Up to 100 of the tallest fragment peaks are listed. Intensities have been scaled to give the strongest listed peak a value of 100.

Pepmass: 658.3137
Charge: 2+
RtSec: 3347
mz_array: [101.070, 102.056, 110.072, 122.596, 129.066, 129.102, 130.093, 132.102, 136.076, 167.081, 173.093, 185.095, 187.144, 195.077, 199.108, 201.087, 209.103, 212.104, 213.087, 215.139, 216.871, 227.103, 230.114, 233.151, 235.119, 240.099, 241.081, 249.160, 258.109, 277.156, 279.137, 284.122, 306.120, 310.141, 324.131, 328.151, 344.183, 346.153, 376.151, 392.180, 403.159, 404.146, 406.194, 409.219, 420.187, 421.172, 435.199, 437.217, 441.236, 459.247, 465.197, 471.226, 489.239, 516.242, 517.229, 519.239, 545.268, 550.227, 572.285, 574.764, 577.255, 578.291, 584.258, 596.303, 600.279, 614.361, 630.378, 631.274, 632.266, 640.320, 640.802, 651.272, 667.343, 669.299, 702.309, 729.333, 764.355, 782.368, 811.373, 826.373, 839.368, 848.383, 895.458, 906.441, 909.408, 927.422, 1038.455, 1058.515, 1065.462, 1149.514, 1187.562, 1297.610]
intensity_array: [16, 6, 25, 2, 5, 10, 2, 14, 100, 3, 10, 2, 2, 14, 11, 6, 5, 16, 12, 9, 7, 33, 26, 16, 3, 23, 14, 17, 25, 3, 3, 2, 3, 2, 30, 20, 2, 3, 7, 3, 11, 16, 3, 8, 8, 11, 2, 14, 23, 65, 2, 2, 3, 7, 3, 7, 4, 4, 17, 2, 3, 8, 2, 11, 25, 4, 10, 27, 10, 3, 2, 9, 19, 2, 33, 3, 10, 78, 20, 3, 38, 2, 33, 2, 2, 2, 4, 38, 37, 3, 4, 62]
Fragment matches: {"132.102": "y_1 +I", "233.151": "y_2 +T", "459.247": "y_4 +PE", "596.303": "y_5 +H", "667.343": "y_6 +A", "782.368": "y_7 +D", "895.458": "y_8 +I", "1058.515": "y_9 +Y", "1187.562": "y_10 +E", "258.109": "b_2 +QE", "421.172": "b_3 +Y", "215.139": "y_2-18", "344.183": "y_3-18", "441.236": "y_4-18", "578.291": "y_5-18", "764.355": "y_7-18", "240.099": "b_2-18", "241.081": "b_2-17", "403.159": "b_3-18", "404.146": "b_3-17", "516.242": "b_4-18", "517.229": "b_4-17", "631.274": "b_5-18", "702.309": "b_6-18", "839.368": "b_7-18", "420.187": "b_7-18^2+", "1065.462": "b_9-18", "584.258": "b_10-17^2+", "101.070": "a_1", "230.114": "a_2", "199.108": "internal PE-28", "209.103": "internal AH", "227.103": "internal PE", "235.119": "internal HP", "249.160": "internal YI-28", "277.156": "internal YI", "310.141": "internal PET-18", "324.131": "internal DAH", "328.151": "internal PET", "392.180": "internal YID", "435.199": "internal AHPE", "437.217": "internal IDAH", "102.056": "immonium E", "110.072": "immonium H", "136.076": "immonium Y"}
Peptide call: QEYIDAHPETI, probability 99%
PTMs: none | Precursor error: +2.8 ppm | Matched intensity: 73% | From protein: Inositol-tetrakisphosphate 1-kinase (ITPK1, Q13572) | Location: 82-92 | Observed mass: 1314.613 Da

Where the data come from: Sampled organism(s): Homo sapiens. Recorded for this sample: extract: MHC class I immunoprecipitated peptides. Protease: none. Spectrometer: orbitrap.